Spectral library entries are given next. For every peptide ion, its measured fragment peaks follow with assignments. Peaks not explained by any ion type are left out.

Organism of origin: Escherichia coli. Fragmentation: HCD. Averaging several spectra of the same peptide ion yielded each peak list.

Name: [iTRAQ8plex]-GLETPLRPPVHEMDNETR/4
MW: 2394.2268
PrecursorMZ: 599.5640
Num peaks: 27
102.056 186 imm E
110.072 999 imm H
158.093 38 y1-NH3
175.120 138 y1
259.139 32 y2-NH3
267.109 45 int(HE)
276.167 213 y2
305.210 80 intact tag
362.232 241 b1
367.246 42 int(PLR)
447.321 68 a2
475.316 166 b2
516.215 62 y8 2+
519.253 161 y4
536.326 87 b7 2+
604.358 161 b3
634.279 95 y5
660.420 39 int(PLRPPV)
662.803 39 y11 2+
682.914 249 b10 2+
705.408 40 b4
751.445 29 b11 2+
765.321 176 y6
845.921 101 y14 2+
894.362 159 y7
1031.421 35 y8
1324.591 33 y11
Probability correct: 99%

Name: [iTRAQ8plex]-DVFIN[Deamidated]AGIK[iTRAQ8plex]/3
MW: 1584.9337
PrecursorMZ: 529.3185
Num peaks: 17
159.077 193 int(N[Deamidated]A-CO)
187.072 124 int(N[Deamidated]A)
229.119 148 int(IN[Deamidated])
244.093 151 int(N[Deamidated]AG)
305.210 177 intact tag
420.237 884 b1
451.316 999 y1
491.311 119 a2
519.305 818 b2
564.401 74 y2
621.422 279 y3
638.379 171 a3
666.374 758 b3
692.460 93 y4
779.455 108 b4
807.486 178 y5
1022.542 51 b7
Probability correct: 99%

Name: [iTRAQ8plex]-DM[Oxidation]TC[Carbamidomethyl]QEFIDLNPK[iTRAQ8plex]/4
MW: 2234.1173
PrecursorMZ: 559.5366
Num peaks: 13
101.072 187 imm Q
102.055 296 imm E
133.043 337 imm C(cam)
274.688 658 y2 2+
305.210 432 intact tag
376.190 70 int(FID)
420.237 457 b1
451.316 939 y1
548.369 999 y2
567.272 172 b2
668.323 194 b3
956.401 72 b5
1085.452 175 b6
Probability correct: 99%

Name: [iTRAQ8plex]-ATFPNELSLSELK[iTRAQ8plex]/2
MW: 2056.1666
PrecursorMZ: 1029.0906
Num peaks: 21
305.211 448 intact tag
341.147 173 int(PNE)
348.252 64 a1
376.248 999 b1
451.317 785 y1
454.233 109 int(PNEL)
459.287 338 b2-H2O
477.297 544 b2
564.401 249 y2
596.373 321 a3
606.359 260 b3-H2O
624.368 560 b3
693.448 66 y3
780.481 208 y4
964.496 184 b6
980.590 116 y6
1077.575 179 b7
1146.607 116 b8-H2O
1164.615 106 b8
1433.828 294 y10
1434.813 239 y10 isotope
Probability correct: 99%